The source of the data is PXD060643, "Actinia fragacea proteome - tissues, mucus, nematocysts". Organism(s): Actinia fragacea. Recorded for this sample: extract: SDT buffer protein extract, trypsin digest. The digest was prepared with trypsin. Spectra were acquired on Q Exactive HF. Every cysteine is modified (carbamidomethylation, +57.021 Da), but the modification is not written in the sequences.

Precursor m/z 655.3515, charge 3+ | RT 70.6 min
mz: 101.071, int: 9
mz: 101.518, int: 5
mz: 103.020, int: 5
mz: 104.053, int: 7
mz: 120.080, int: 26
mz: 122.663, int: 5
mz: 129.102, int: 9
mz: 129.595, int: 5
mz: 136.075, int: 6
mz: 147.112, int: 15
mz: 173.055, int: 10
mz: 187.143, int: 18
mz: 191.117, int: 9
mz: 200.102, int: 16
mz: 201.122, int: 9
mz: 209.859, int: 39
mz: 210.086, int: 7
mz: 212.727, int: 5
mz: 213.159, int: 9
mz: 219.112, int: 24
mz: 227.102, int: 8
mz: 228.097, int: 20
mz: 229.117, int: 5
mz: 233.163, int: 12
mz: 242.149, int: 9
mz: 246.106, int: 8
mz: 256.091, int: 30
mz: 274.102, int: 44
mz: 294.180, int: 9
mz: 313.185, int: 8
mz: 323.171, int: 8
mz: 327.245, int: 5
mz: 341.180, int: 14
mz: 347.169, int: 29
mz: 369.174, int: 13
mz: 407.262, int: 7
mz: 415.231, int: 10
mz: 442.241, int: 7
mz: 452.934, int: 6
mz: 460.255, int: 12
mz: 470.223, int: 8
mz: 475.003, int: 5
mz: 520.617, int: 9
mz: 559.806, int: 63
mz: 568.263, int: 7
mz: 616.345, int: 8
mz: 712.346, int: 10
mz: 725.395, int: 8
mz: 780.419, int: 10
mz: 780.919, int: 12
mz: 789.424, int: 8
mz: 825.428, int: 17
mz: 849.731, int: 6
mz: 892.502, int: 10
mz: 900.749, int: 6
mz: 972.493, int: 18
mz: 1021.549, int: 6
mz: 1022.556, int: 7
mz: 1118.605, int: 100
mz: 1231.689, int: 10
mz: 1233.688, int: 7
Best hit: DGTIQAFIPEDKLELFK (0.99)
Modified residues: none | Molecular formula: C91H142N20O28 | Theoretical neutral mass: 1963.0302 Da | Share of listed intensity explained: 67% | Stretches of unproven order: D1-G2, A6-F7, D11-E14
Interpreted peaks:
mz,ion
1118.605,y9
559.806,y9++
274.102,b3
256.091,b3-H2O
347.169,internal QAF
120.080,F immonium
219.112,internal AF
200.102,internal QA
147.112,y1
369.174,b4-H2O
780.919,y13-NH3++
460.255,internal IQAF
173.055,b2
712.346,internal PEDKLE
892.502,y7
1231.689,y10
780.419,y13-H2O++
242.149,internal IQ
294.180,y2
129.102,y1-H2O
101.071,Q immonium
191.117,internal AF-CO
616.345,y10++
789.424,y13++
227.102,internal PE
246.106,a3
313.185,internal IQA
470.223,internal PEDK
725.395,y12++
1022.556,y8 13C
407.262,y3
568.263,b6-H2O
1021.549,y8